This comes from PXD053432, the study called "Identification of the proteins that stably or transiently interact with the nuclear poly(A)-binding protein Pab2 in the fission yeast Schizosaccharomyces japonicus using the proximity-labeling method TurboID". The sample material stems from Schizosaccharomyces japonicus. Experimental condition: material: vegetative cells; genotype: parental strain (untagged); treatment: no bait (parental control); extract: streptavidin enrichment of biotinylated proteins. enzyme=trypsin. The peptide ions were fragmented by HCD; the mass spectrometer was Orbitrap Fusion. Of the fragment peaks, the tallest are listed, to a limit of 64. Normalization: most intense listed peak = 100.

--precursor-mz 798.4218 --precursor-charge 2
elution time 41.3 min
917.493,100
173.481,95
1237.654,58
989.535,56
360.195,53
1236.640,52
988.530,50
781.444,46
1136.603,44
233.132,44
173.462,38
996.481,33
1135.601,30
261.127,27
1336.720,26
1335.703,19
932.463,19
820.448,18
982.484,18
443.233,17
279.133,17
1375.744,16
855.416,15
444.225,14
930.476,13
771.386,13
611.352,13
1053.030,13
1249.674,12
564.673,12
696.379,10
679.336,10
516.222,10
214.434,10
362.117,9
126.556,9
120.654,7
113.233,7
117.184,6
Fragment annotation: {"a2+": 233.132, "b2+": 261.127, "b3+": 360.195, "b4-H2O+": 443.233, "b6+": 679.336, "y8+": 820.448, "y9+": 917.493, "y10+": 988.530, "y10+ M+1": 989.535, "y11+": 1135.601, "y12+": 1236.640, "y12+ M+1": 1237.654, "y13+": 1335.703}
Potential peptides:
  M(ox)IVTFAPSGVTTEVK (90%)
Modifications: oxidation on M1; Formula: C71H118N16O23S; Theoretical neutral mass: 1594.8276 Da; Error: +0.9 ppm; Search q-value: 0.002